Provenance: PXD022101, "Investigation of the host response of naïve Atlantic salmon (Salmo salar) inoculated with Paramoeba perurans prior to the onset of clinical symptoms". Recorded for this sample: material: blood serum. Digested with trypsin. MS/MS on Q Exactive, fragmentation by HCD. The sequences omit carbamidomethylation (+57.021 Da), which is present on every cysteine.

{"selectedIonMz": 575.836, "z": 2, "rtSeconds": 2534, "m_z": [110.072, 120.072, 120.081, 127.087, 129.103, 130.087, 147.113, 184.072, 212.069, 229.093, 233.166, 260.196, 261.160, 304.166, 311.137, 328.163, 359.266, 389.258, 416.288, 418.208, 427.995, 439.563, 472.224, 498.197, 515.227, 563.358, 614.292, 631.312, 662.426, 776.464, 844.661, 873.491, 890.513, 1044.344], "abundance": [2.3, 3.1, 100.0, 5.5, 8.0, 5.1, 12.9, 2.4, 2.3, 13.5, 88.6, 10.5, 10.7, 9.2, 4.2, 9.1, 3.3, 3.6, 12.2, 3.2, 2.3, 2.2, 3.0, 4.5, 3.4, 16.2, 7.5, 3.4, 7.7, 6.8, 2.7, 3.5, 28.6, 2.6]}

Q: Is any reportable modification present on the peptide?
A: No reportable modification.

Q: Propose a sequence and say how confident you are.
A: FINNVFGVIK
Estimated probability: 99%

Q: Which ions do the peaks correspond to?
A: 120.081 imm(F), 233.166 a2+, 890.513 y8+, 563.358 y5+, 229.093 int. NN, 147.113 y1+, 416.288 y4+, 261.160 b2+, 260.196 y2+, 304.166 int. VFG, 328.163 int. NNV, 129.103 y1-H2O+, 662.426 y6+, 776.464 y7+, 130.087 y1-NH3+, 873.491 y8-NH3+, 359.266 y3+, 418.208 int. NVFG, 472.224 b4-NH3+

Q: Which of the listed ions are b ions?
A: b2.

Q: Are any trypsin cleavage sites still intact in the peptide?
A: None were missed.